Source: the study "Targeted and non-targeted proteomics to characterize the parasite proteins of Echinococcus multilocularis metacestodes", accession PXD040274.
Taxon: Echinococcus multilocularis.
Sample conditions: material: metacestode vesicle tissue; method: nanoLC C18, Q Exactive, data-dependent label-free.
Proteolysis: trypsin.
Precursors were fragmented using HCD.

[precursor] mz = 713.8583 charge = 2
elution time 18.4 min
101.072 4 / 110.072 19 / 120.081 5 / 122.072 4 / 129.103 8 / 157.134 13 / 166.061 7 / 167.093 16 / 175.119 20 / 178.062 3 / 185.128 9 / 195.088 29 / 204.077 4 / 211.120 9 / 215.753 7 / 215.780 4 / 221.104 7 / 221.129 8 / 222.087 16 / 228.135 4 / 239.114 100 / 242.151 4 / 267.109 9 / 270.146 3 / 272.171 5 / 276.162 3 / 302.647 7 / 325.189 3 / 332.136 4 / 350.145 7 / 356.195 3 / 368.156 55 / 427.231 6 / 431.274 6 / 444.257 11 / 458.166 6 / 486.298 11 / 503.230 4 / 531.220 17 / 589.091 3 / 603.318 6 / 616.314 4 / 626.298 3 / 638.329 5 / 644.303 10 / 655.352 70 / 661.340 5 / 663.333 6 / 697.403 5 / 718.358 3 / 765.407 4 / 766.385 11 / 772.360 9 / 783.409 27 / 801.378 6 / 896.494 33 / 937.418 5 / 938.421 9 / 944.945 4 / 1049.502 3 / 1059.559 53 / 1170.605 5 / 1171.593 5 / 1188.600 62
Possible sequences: {"THEYLQPNPATR": "99%"}
Modifications: none; Calculated monoisotopic mass: 1425.7001 Da; Intensity explained: 69%
Peak assignments: 239.114 (b2) | 655.352 (y6) | 1188.600 (y10) | 368.156 (b3) | 1059.559 (y9) | 896.494 (y8) | 783.409 (y7) | 175.119 (y1) | 110.072 (Imm-H) | 531.220 (b4) | 766.385 (y7-NH3) | 444.257 (y4) | 644.303 (b5) | 772.360 (b6) | 211.120 (a2) | 267.109 (int(HE)) | 221.104 (b2-H2O) | 350.145 (b3-H2O) | 427.231 (y4-NH3) | 663.333 (y11++) | 638.329 (y6-NH3) | 765.407 (y7-H2O) | 101.072 (Imm-Q) | 242.151 (int(LQ)) | 626.298 (b5-H2O) | 270.146 (int(PAT))